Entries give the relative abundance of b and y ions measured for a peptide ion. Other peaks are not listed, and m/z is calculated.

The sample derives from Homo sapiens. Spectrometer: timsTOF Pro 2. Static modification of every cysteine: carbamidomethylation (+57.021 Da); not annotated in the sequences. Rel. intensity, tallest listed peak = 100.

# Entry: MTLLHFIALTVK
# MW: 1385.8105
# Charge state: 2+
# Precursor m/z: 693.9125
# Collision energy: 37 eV
      mass  abundance        ion
--------------------------------
   233.095         23         b2
   246.181         23         y2
   346.180         50         b3
   347.229         49         y3
   459.264         22         b4
   531.350         44         y5
   596.323        100         b5
   644.434         83         y6
   743.391         69         b6
   791.503         54         y7
   856.475         31         b7
   927.512         30         b8
   928.561         58         y8
  1040.596         29         b9
  1041.646         26         y9
  1141.644         42        b10
  1154.730         42        y10
  1240.712         38        b11
  1255.777         20        y11

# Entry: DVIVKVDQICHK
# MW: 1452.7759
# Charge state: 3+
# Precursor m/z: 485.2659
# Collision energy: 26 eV
      mass  abundance        ion
--------------------------------
   284.172         19         y2
   328.187         59         b3
   444.202         18         y3
   450.224        100       y7^2
   514.271         91       y8^2
   555.350         37         b5
   557.286         49         y4
   563.805         49       y9^2
   620.348         65      y10^2
   654.419         43         b6
   685.345         35         y5
   769.445         19         b7
   800.372         49         y6
   897.504         51         b8
   899.440         57         y7
  1027.535         60         y8
  1126.604         39         y9

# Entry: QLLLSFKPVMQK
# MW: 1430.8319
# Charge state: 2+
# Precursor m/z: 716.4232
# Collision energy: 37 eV
      mass  abundance        ion
--------------------------------
   242.150         41         b2
   275.171          5         y2
   355.234         98         b3
   406.212         30         y3
   468.318         22         b4
   555.350          6         b5
   602.333        100         y5
   702.419         15         b6
   730.428         34         y6
   830.513          9         b7
   877.496         21         y7
   964.528         33         y8
  1026.635          5         b9
  1077.613         29         y9
  1157.675         11        b10
  1190.697          4        y10
  1285.734         19        b11

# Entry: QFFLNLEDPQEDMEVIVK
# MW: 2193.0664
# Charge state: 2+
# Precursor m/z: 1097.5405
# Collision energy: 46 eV
      mass  abundance        ion
--------------------------------
   359.265         81         y3
   423.203        100         b3
   536.287         36         b4
   587.376         30         y5
   650.330         27         b5
   763.414         52         b6
   892.456         10         b7
  1007.483         43         b8
  1090.545         38         y9
  1187.598         26        y10
  1302.625         42        y11
  1431.667         28        y12
  1544.751         10        y13
  1658.794         13        y14

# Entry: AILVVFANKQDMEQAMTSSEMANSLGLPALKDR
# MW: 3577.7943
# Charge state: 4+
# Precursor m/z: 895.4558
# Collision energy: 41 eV
      mass  abundance        ion
--------------------------------
   298.213         48         b3
   397.281         49         b4
   496.349         69         b5
   600.343         11      b11^2
   602.362         10         y5
   627.862        100      y12^2
   643.418         25         b6
   665.863         32      b12^2
   699.415         10         y6
   714.455         11         b7
   757.903         61      y14^2
   869.520         56         y8
   895.452         24      b16^2
   895.459         10      y17^2
   960.979         88      y18^2
   996.498         39      y19^2
  1060.527         24      y20^2
  1069.636         36        y10
  1183.679         11        y11
  1688.864         10        y16

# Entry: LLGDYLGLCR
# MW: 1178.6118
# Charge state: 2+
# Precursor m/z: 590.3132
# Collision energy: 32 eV
      mass  abundance        ion
--------------------------------
   284.197         34         b3
   505.255         44         y4
   618.339         13         y5
   781.403         14         y6
   896.429        100         y7
   953.451         70         y8

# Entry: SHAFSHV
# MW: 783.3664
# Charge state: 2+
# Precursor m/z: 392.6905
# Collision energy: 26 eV
      mass  abundance        ion
--------------------------------
   225.098         13         b2
   255.145         63         y2
   296.135        100         b3
   342.177         57         y3
   443.204         41         b4
   489.246         52         y4
   530.236         62         b5
   560.283         85         y5

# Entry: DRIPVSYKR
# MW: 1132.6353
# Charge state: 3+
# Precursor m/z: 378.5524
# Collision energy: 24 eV
      mass  abundance        ion
--------------------------------
   272.135         82         b2
   385.219        100         b3
   482.272         38         b4
   553.309         53         y4
   581.341         31         b5
   652.378         15         y5

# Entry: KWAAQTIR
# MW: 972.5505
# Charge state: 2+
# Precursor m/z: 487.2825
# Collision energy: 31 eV
      mass  abundance        ion
--------------------------------
   315.182         29         b2
   386.219          6         b3
   389.251         15         y3
   517.309          6         y4
   588.346         23         y5
   659.383        100         y6
   686.362         20         b6
   845.463         29         y7